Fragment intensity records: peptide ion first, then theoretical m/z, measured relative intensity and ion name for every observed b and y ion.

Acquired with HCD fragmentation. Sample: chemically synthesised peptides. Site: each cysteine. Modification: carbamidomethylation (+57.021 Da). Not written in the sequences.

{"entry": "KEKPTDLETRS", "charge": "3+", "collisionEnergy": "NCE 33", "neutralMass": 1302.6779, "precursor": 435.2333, "peaks": [[258.145, 90, "b2"], [262.151, 40, "y2"], [350.187, 40, "b6++"], [363.199, 710, "y3"], [386.240, 60, "b3"], [459.730, 190, "y8++"], [492.241, 1000, "y4"], [523.777, 110, "y9++"], [588.299, 60, "y10++"], [605.325, 550, "y5"], [699.367, 70, "b6"], [720.352, 400, "y6"], [821.400, 150, "y7"], [918.453, 430, "y8"]]}

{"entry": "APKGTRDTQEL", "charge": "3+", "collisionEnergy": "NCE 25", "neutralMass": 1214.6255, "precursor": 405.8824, "peaks": [[132.102, 290, "y1"], [169.097, 50, "b2"], [261.145, 20, "y2"], [297.192, 20, "b3"], [363.698, 20, "b7++"], [414.222, 100, "b8++"], [478.251, 710, "b9++"], [542.773, 1000, "b10++"], [572.801, 10, "y10++"], [726.389, 10, "b7"], [955.496, 10, "b9"]]}

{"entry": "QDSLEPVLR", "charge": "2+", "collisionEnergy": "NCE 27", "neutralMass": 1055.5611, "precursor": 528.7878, "peaks": [[175.119, 40, "y1"], [242.666, 30, "y4++"], [244.093, 130, "b2"], [288.203, 50, "y2"], [331.125, 50, "b3"], [387.271, 20, "y3"], [444.209, 30, "b4"], [484.324, 1000, "y4"], [573.251, 20, "b5"], [613.367, 330, "y5"], [726.451, 90, "y6"], [813.483, 250, "y7"], [928.510, 80, "y8"]]}

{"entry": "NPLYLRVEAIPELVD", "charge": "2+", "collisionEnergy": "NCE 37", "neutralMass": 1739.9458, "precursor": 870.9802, "peaks": [[134.045, 30, "y1"], [212.103, 90, "b2"], [233.113, 190, "y2"], [325.187, 210, "b3"], [346.197, 50, "y3"], [488.250, 80, "b4"], [493.277, 100, "b8++"], [528.795, 210, "b9++"], [572.293, 230, "y5"], [601.334, 30, "b5"], [757.436, 110, "b6"], [985.547, 480, "b8"], [1056.584, 1000, "b9"], [1169.668, 970, "b10"], [1253.710, 70, "y11"], [1395.763, 440, "b12"], [1416.773, 50, "y12"], [1508.847, 60, "b13"]]}

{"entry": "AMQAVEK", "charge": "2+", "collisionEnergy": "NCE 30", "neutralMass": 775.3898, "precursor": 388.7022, "peaks": [[147.113, 899, "y1"], [203.085, 259, "b2"], [276.155, 551, "y2"], [331.143, 124, "b3"], [353.184, 90, "y6++"], [375.224, 259, "y3"], [446.261, 596, "y4"], [574.320, 1000, "y5"], [705.360, 393, "y6"]]}

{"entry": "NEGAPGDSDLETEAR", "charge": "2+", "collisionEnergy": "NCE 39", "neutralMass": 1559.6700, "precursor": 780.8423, "peaks": [[175.119, 180, "y1"], [244.093, 1000, "b2"], [246.156, 290, "y2"], [301.114, 540, "b3"], [372.151, 20, "b4"], [375.199, 40, "y3"], [476.246, 180, "y4"], [595.270, 40, "y11++"], [605.289, 90, "y5"], [718.373, 380, "y6"], [833.400, 60, "y7"], [920.432, 280, "y8"], [1035.459, 80, "y9"], [1092.480, 200, "y10"], [1189.533, 420, "y11"], [1260.570, 10, "y12"], [1317.592, 40, "y13"]]}

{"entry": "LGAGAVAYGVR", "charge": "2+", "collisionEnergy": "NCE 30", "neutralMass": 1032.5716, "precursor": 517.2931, "peaks": [[171.113, 660, "b2"], [175.119, 70, "y1"], [242.150, 170, "b3"], [299.171, 190, "b4"], [331.209, 180, "y3"], [332.692, 20, "y6++"], [368.211, 10, "y7++"], [370.208, 200, "b5"], [432.240, 30, "y9++"], [469.277, 50, "b6"], [494.272, 360, "y4"], [565.309, 1000, "y5"], [664.378, 810, "y6"], [735.415, 280, "y7"], [792.436, 750, "y8"], [863.473, 340, "y9"], [920.495, 630, "y10"]]}

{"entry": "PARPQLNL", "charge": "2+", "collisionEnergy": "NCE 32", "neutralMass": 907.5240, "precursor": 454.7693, "peaks": [[132.102, 280, "y1"], [169.097, 90, "b2"], [246.145, 210, "y2"], [275.658, 660, "b5++"], [325.198, 370, "b3"], [332.200, 420, "b6++"], [359.229, 20, "y3"], [389.222, 490, "b7++"], [422.251, 30, "b4"], [550.310, 1000, "b5"], [584.340, 40, "y5"], [663.394, 770, "b6"], [740.441, 130, "y6"], [777.437, 630, "b7"], [811.478, 290, "y7"]]}

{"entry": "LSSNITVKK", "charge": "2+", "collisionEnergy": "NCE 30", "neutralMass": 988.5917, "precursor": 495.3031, "peaks": [[147.113, 170, "y1"], [201.123, 520, "b2"], [275.208, 230, "y2"], [351.729, 20, "y6++"], [374.276, 90, "y3"], [395.245, 250, "y7++"], [402.198, 90, "b4"], [438.761, 490, "y8++"], [475.324, 320, "y4"], [515.282, 70, "b5"], [588.408, 140, "y5"], [702.451, 210, "y6"], [789.483, 1000, "y7"], [876.515, 980, "y8"]]}

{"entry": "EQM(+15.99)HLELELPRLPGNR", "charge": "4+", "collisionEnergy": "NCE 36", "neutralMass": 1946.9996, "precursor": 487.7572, "peaks": [[175.119, 150, "y1"], [222.122, 20, "y4++"], [270.496, 10, "y7+++"], [346.183, 40, "y3"], [356.714, 30, "y6++"], [405.241, 1000, "y7++"], [443.236, 200, "y4"], [461.783, 690, "y8++"], [515.295, 90, "y13+++"], [526.304, 760, "y9++"], [556.320, 110, "y5"], [564.307, 10, "y14+++"], [582.846, 570, "y10++"], [647.367, 360, "y11++"], [703.909, 260, "y12++"], [772.439, 70, "y13++"]]}

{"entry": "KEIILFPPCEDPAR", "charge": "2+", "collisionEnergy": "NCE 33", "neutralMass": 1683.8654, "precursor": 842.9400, "peaks": [[175.119, 120, "y1"], [258.145, 90, "b2"], [343.209, 630, "y3"], [371.229, 190, "b3"], [458.236, 40, "y4"], [484.313, 160, "b4"], [597.397, 100, "b5"], [744.465, 150, "b6"], [844.362, 100, "y7"], [941.415, 1000, "y8"], [1088.483, 340, "y9"], [1201.567, 260, "y10"], [1314.651, 110, "y11"], [1427.735, 70, "y12"], [1556.778, 20, "y13"]]}

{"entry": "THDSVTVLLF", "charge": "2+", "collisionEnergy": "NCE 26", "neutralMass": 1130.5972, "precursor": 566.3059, "peaks": [[166.086, 380, "y1"], [279.170, 330, "y2"], [370.682, 140, "b7++"], [392.254, 20, "y3"], [427.224, 390, "b8++"], [483.766, 80, "b9++"], [540.241, 40, "b5"], [641.289, 70, "b6"], [740.357, 620, "b7"], [853.441, 1000, "b8"], [966.525, 280, "b9"]]}

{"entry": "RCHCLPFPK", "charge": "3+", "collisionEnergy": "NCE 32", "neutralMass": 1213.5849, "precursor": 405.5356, "peaks": [[147.113, 160, "y1"], [227.603, 110, "b3++"], [244.166, 1000, "y2"], [244.647, 50, "y4++"], [307.618, 670, "b4++"], [317.139, 90, "b2"], [364.160, 520, "b5++"], [391.234, 120, "y3"], [412.686, 100, "b6++"], [454.198, 530, "b3"], [486.221, 20, "b7++"], [488.287, 230, "y4"], [601.371, 40, "y5"], [614.229, 220, "b4"], [727.313, 340, "b5"], [761.401, 30, "y6"], [971.434, 20, "b7"]]}